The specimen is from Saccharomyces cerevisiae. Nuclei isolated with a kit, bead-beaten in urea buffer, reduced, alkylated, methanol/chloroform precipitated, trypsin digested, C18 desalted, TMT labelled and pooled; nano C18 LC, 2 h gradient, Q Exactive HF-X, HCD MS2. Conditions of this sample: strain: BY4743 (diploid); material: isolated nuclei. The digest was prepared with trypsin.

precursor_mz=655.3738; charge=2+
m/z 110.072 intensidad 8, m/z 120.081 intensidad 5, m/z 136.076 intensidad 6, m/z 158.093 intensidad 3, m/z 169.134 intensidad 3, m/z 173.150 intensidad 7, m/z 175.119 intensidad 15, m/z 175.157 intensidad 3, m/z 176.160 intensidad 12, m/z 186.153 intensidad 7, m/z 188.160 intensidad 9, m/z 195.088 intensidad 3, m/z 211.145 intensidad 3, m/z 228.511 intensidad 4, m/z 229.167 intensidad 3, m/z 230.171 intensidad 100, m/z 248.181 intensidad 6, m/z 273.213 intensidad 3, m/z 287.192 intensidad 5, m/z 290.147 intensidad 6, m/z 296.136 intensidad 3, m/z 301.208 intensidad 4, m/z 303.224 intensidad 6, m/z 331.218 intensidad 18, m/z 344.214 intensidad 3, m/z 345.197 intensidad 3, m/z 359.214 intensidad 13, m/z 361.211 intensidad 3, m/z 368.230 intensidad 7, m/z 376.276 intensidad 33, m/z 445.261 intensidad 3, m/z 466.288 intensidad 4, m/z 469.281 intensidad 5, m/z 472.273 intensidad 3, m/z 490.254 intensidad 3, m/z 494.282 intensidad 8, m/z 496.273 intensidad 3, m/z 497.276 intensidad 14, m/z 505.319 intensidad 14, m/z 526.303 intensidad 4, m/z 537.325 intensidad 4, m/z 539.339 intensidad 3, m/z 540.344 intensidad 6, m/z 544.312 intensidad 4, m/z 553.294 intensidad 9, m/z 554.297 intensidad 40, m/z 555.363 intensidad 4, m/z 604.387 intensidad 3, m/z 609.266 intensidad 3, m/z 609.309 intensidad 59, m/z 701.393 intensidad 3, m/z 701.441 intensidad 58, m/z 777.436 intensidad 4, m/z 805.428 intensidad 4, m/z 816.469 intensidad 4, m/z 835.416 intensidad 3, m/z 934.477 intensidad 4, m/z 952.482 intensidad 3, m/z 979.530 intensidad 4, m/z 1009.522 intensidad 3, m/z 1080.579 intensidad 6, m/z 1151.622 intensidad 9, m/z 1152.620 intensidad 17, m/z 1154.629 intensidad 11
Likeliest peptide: (+229.16)-TYDPVEK(+229.16)
Estimated confidence: almost certain, 99%
PTMs: a TMT 6/10/11-plex tag on the N-terminus and a TMT 6/10/11-plex tag on K7
Precursor mass error: -0.0 ppm
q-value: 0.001
Protein: Mannose-6-phosphate isomerase (PMI40, P29952)
Precursor neutral mass: 1308.733 Da
Specificity: one end was not made by the enzyme
Stretches of unproven order: none
Annotation: 136.076 -> Imm-Y, 230.171 -> whole tag, 303.224 -> a1, 331.218 -> b1, 376.276 -> y1, 466.288 -> a2, 494.282 -> b2, 505.319 -> y2, 604.387 -> y3, 609.309 -> b3, 701.441 -> y4, 777.436 -> a5, 805.428 -> b5, 816.469 -> y5, 934.477 -> b6, 979.530 -> y6